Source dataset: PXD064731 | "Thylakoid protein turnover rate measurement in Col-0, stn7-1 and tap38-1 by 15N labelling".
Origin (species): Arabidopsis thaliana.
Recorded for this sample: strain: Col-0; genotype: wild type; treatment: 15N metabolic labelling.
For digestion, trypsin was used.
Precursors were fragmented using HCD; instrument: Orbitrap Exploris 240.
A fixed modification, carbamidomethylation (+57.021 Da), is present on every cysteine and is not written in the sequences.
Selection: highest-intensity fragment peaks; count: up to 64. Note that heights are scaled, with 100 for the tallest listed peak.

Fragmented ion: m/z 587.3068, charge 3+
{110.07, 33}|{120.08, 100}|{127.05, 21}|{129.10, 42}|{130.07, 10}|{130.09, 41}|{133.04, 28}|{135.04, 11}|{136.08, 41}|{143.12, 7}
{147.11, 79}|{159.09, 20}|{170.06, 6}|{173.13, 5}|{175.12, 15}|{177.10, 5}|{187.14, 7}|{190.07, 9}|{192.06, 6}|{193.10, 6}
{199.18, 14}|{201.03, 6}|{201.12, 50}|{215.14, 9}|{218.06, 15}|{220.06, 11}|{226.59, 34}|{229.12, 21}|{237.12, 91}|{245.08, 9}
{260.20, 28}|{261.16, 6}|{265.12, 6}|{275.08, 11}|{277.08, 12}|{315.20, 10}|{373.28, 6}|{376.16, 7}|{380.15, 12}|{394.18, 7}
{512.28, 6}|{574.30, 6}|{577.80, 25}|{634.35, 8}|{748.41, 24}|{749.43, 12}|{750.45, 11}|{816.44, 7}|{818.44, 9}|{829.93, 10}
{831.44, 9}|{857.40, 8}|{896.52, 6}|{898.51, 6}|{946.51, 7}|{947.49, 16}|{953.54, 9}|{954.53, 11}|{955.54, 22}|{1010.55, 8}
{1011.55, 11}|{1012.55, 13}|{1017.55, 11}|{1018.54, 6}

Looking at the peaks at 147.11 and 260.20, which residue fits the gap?
Peak-to-peak difference 113.09; matches leucine or isoleucine (L/I), residue mass 113.08.

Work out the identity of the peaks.
147.11,y(1)
260.20,y(2)
946.51,y(8)
1017.55,y(9)
577.80,y(10)^2+
634.35,y(11)^2+
748.41,y(13)^2+
829.93,y(14)^2+
265.12,b(2)
380.15,b(3)
129.10,y(1)-H2O
130.09,y(1)-NH3
237.12,a(2)
173.13,internal SL-CO
201.12,internal SL
229.12,internal DL
261.16,internal LF
110.07,imm. H
120.08,imm. F
136.08,imm. Y

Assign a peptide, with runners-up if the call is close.
1. TYDLLHADHLFSSLK: 99%

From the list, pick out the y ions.
y1, y2, y8, y9, y10, y11, y13 and y14.

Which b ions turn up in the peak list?
b2 and b3.

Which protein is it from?
Probable methyltransferase PMT24 (At1g29470, Q6NPR7), residues 679 to 693; number of other genes with the same peptide: 3.